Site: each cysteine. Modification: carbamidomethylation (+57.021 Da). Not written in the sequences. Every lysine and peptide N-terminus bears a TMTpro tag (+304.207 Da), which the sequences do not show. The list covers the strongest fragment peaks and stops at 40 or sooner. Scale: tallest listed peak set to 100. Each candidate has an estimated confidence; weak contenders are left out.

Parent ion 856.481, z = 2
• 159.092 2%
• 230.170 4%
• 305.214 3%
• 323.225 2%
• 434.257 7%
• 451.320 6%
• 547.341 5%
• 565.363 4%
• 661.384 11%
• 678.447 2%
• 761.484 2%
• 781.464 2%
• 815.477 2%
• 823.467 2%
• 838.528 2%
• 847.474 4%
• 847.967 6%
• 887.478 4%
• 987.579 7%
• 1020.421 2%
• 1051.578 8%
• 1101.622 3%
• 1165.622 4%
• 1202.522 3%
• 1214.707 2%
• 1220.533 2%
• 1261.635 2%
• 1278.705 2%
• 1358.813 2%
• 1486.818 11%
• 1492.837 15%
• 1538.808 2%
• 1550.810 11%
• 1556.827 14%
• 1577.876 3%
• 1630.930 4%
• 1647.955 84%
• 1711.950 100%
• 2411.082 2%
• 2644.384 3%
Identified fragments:
m/z 451.32: y1 +K
m/z 565.36: y2 +N
m/z 678.45: y3 +L
m/z 1051.58: y6 +PEM[+15.9949]
m/z 1165.62: y7 +N
m/z 1278.71: y8 +I
m/z 434.26: b1 +E
m/z 547.34: b2 +I
m/z 661.38: b3 +N
m/z 887.48: b5 +PE
m/z 1261.64: b8 +M[+15.9949]LN
m/z 761.48: y4-CH4SO
m/z 987.58: y6-CH4SO
m/z 1101.62: y7-CH4SO
m/z 1214.71: y8-CH4SO
m/z 847.47: prec-H2O²⁺
m/z 847.97: prec-NH3²⁺
m/z 1711.95: prec
m/z 305.21: whole tag
Shortlist:
  EINPEM[+15.9949]LNK, firm
Modified residues: oxidation on M6 | Elemental formula: C62[13C]14H128N14[15N]4O23S | Bond coverage: 7 of 8 | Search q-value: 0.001 | Protein match: Ubiquitin carboxyl-terminal hydrolase isozyme L1 (Uchl1, Q00981)

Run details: The sample comes from Rattus norvegicus. Proteolysis: trypsin. Acquisition instrument: Q Exactive HF.